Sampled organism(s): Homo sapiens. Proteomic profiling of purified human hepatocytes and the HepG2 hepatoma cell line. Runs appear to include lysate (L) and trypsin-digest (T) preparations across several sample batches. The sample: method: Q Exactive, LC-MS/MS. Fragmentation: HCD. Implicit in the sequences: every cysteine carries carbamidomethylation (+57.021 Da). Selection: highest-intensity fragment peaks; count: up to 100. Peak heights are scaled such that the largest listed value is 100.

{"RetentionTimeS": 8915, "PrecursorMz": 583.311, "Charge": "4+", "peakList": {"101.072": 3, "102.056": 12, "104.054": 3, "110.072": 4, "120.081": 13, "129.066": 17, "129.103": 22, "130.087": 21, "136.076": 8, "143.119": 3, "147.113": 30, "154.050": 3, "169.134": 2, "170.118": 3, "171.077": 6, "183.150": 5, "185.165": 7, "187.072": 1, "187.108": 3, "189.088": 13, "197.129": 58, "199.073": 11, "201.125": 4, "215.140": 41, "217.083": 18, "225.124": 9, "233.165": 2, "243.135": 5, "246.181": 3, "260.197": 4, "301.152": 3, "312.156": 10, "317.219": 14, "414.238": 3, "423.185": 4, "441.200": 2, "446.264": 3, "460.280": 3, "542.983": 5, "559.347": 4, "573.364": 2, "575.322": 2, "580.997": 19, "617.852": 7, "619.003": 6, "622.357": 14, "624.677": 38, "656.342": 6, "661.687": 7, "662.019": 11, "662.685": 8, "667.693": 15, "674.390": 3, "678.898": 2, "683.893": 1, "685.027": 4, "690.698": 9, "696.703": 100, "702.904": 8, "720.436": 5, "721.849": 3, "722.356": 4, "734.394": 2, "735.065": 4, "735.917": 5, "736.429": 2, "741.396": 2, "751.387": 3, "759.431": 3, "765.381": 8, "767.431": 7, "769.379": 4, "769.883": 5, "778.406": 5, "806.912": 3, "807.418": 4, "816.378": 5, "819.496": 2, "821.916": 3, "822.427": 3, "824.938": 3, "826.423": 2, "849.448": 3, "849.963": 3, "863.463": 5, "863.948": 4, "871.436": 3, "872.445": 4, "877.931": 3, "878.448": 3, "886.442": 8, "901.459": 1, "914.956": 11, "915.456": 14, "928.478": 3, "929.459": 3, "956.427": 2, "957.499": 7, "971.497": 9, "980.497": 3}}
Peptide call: EISEMNRNISRLQAEIEGLK - confident, 99%
Modifications: none; Theoretical neutral mass: 2329.2060 Da; Share of listed intensity explained: 55%; Cleavages seen: 16 of 19; Species: Homo sapiens; Order not shown by the fragments: S10-Q13
Matched peaks:
696.703 → y18+++
215.140 → a2
624.677 → y16+++
147.113 → y1
129.103 → y1-H2O
130.087 → y1-NH3
580.997 → y15+++
217.083 → int. SE
667.693 → y17+++
622.357 → y11++
317.219 → y3
189.088 → int. SE-CO
102.056 → a1
199.073 → int. SE-H2O
312.156 → b3-H2O
225.124 → b2-H2O
886.442 → b15++
243.135 → b2
542.983 → y14+++
735.917 → y13++
260.197 → y2
559.347 → y5
201.125 → int. IS
821.916 → b14++
446.264 → y4
759.431 → y7
104.054 → imm(M)
101.072 → imm(Q)
877.931 → b15-NH3++
678.898 → y12++
734.394 → y19+++
956.427 → b8-H2O
441.200 → b4-H2O
187.072 → int. EG